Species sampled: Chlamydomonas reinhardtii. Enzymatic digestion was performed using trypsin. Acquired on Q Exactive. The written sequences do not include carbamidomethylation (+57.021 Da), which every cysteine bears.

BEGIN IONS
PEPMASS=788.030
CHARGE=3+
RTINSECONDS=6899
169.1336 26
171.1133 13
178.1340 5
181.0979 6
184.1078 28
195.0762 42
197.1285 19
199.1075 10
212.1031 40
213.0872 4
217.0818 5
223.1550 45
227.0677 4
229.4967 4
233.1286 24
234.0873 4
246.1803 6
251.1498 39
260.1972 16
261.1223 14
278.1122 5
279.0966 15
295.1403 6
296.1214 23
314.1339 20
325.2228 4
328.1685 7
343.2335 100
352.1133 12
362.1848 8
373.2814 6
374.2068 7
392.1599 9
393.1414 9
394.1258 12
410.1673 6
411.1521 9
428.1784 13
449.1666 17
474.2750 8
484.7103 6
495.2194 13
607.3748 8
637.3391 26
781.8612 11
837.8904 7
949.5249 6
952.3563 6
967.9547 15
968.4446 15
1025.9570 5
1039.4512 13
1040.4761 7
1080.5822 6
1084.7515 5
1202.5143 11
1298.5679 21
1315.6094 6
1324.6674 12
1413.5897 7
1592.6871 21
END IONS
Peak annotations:
| m/z | ion |
|---|---|
| 246.1803 | y2 +VK |
| 343.2335 | y3 +P |
| 474.2750 | y4 +M |
| 637.3391 | y5 +Y |
| 837.8904 | y13²⁺ |
| 967.9547 | y15²⁺ +PY |
| 212.1031 | b2 +NP |
| 428.1784 | b4 +TD |
| 325.2228 | y3-H2O |
| 195.0762 | b2-NH3 |
| 295.1403 | b3-H2O |
| 296.1214 | b3-NH3 |
| 410.1673 | b4-H2O |
| 411.1521 | b4-NH3 |
| 184.1078 | a2 |
| 169.1336 | int(PV-CO) |
| 171.1133 | int(PT-CO) |
| 181.0979 | int(PT-H2O) |
| 197.1285 | int(PV) |
| 199.1075 | int(PT) |
| 213.0872 | int(DP) |
| 217.0818 | int(TD) |
| 233.1286 | int(PY-CO) |
| 261.1223 | int(PY) |
| 279.0966 | int(DY) |
| 314.1339 | int(PTD) |
| 328.1685 | int(MPV) |
| 374.2068 | int(PYL) |
Ranking: {"NPTDPYLMYREETDYMPVK": "good"}
Mods: none
Elemental formula: C105H156N24O34S2
Calculated monoisotopic mass: 2361.0657 Da
Explained intensity: 58%
Bonds covered: 7 of 18
Order not fixed by the main ion series: N1-P2, T3-D4, P5-Y6, L7-D14, V18-K19